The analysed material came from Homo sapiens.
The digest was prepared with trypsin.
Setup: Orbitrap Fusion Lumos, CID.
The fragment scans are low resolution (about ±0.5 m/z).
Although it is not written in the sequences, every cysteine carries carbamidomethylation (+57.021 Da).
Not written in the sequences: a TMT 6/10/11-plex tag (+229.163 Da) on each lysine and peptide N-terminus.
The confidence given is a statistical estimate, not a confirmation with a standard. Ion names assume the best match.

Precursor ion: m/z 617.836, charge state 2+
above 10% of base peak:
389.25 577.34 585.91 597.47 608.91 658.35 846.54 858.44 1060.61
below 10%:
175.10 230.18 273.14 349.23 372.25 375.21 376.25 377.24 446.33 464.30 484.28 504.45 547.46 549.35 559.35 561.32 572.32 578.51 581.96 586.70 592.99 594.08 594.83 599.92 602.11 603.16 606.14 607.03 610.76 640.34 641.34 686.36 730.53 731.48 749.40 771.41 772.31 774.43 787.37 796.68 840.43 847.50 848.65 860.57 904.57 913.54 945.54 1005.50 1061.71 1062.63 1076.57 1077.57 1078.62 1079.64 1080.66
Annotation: 175.10 (y1), 389.25 (y3), 658.35 (y6), 771.41 (y7), 858.44 (y8), 377.24 (b1), 464.30 (b2), 577.34 (b3), 731.48 (b5), 846.54 (b6), 945.54 (b7), 1060.61 (b8), 559.35 (b3-H2O), 349.23 (a1), 549.35 (a3), 608.91 (p-H2O^2), 578.51 (b3+i), 772.31 (y7+i), 847.50 (b6+i), 1061.71 (b8+i)
Putative peptide: FSLPGDVDR
ID confidence: confident
Formula: C52[13C]4H88N13[15N]O17
Theoretical neutral mass: 1233.6556 Da
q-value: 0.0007
Source protein: All trans-polyprenyl-diphosphate synthase PDSS1 (PDSS1, Q5T2R2)
Neutral mass: 1233.657 Da